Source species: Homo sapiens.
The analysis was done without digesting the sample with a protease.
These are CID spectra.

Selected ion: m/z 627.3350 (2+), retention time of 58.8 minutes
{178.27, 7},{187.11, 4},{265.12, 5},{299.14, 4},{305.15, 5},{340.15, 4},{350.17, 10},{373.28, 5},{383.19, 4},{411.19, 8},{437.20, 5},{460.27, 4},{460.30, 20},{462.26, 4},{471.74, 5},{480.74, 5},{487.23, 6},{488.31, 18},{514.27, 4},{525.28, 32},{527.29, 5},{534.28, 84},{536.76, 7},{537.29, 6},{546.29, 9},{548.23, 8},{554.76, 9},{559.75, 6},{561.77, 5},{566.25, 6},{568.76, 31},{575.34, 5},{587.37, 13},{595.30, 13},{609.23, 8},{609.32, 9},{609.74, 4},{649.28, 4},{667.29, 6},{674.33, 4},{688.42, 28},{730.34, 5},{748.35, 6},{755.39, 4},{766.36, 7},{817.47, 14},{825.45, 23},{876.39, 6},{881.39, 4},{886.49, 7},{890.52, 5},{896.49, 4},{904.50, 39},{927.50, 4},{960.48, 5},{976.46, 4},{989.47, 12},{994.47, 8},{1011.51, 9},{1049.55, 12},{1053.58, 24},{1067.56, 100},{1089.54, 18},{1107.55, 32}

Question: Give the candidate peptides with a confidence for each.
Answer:
#1 SVYSETVDLIK	near certain

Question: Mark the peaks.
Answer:
* 187.11 = b2
* 350.17 = b3
* 373.28 = y3
* 437.20 = b4
* 488.31 = y4
* 525.28 = y9-18^2+
* 534.28 = y9^2+
* 548.23 = b5-18
* 566.25 = b5
* 587.37 = y5
* 649.28 = b6-18
* 667.29 = b6
* 688.42 = y6
* 748.35 = b7-18
* 766.36 = b7
* 817.47 = y7
* 881.39 = b8
* 886.49 = y8-18
* 904.50 = y8
* 976.46 = b9-18
* 994.47 = b9
* 1049.55 = y9-18
* 1067.56 = y9
* 1089.54 = b10-18
* 1107.55 = b10
Probably mixed in: TVYTTLIDVTK (2+), giving y4 462.26, y5 575.34, y8 890.52, y9 1053.58